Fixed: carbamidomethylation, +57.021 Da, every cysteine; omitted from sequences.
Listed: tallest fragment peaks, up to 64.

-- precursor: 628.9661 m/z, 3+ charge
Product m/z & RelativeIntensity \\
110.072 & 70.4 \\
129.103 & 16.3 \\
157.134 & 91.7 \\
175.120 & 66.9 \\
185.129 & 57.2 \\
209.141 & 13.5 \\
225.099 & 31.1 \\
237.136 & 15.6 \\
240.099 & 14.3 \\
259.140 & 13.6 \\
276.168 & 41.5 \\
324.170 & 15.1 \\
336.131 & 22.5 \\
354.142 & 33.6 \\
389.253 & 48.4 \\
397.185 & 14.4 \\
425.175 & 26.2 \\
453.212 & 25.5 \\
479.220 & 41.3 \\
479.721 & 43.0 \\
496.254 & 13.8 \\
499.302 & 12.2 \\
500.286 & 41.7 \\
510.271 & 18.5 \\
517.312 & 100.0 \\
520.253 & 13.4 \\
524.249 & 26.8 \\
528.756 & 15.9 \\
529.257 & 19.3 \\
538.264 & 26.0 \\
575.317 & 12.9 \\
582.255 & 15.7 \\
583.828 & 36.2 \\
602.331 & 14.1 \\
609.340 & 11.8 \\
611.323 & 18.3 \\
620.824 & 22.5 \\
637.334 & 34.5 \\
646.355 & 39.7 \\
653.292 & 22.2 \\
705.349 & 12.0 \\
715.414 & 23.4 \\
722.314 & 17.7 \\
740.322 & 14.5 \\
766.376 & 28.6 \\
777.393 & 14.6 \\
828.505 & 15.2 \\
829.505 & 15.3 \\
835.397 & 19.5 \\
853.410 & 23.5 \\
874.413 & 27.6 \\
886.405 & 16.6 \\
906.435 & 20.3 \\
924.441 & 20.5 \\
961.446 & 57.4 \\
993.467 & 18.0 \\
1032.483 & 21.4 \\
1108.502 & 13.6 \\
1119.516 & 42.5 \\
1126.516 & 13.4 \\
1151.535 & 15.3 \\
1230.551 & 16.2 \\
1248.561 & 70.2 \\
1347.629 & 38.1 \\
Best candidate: LAESHVESASN[Ammonia-loss]MEQLTR
Certainty: medium
What each peak is: y1 (175.12); y2 (276.17); y3 (389.25); y4 (517.31); y5 (646.36); y6 (777.39); y7 (874.41); y8 (961.45); y9 (1032.48); y10 (1119.52); y11 (1248.56); y12 (1347.63); y16²⁺ (886.41); b2 (185.13); b5 (538.26); b6 (637.33); b7 (766.38); b8 (853.41); b9 (924.44); b11 (1108.50); y2-NH3 (259.14); y4-H2O (499.30); y4-NH3 (500.29); y11-H2O (1230.55); b5-H2O (520.25); b8-H2O (835.40); b9-H2O (906.44); b10-H2O (993.47); a2 (157.13); a5 (510.27); a6 (609.34); internal HV-CO (209.14); internal SH (225.10); internal HV (237.14); internal SHV (324.17); internal ESH-H2O (336.13); internal ESH (354.14); internal ESHV (453.21); imm. H (110.07)

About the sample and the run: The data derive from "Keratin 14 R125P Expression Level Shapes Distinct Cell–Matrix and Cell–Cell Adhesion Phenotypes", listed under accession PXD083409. The biological source of the sample is Homo sapiens. Sample conditions: material: integrin adhesion complexes from keratinocytes; time: 72 h culture; extract: DTBP-crosslinked integrin adhesion complex isolation, in-gel trypsin digestion. The proteins underwent trypsin digestion. Which instrument? Q Exactive HF.